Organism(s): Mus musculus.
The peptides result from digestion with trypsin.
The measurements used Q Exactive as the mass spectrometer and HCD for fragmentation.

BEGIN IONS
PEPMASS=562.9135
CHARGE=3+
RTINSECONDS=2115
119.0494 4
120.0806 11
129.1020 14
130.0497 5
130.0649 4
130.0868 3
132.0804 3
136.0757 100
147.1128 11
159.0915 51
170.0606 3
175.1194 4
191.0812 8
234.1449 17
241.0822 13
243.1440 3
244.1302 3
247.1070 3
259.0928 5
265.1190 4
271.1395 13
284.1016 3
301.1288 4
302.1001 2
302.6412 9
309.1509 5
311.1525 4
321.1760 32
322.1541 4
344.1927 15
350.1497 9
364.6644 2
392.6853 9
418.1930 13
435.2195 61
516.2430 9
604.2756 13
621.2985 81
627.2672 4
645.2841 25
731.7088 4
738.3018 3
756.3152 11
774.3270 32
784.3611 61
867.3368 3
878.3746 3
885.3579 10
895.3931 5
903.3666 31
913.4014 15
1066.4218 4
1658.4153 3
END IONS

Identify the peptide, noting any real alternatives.
TK[+114.0429]GDEEEYWNSSK
Reliability: 99%

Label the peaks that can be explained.
m/z 129.1020: y1-H2O+
m/z 130.0868: y1-NH3+
m/z 136.0757: Imm-Y
m/z 147.1128: y1+
m/z 159.0915: Imm-W
m/z 234.1449: y2+
m/z 241.0822: int EE-H2O
m/z 259.0928: int EE
m/z 301.1288: int WN
m/z 302.1001: int GDE
m/z 302.6412: y5-NH3++
m/z 311.1525: y5++
m/z 321.1760: y3+
m/z 322.1541: int YW-CO
m/z 344.1927: b2+
m/z 350.1497: int YW
m/z 392.6853: y6++
m/z 418.1930: y4-NH3+
m/z 435.2195: y4+
m/z 516.2430: b4+
m/z 604.2756: y5-NH3+
m/z 621.2985: y5+
m/z 627.2672: b5-H2O+
m/z 645.2841: b5+
m/z 756.3152: b6-H2O+
m/z 774.3270: b6+
m/z 784.3611: y6+
m/z 885.3579: b7-H2O+
m/z 895.3931: y7-H2O+
m/z 903.3666: b7+
m/z 913.4014: y7+
m/z 1066.4218: b8+

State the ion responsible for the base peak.
m/z 136.0757 is assigned as Imm-Y, that is, the immonium ion of tyrosine.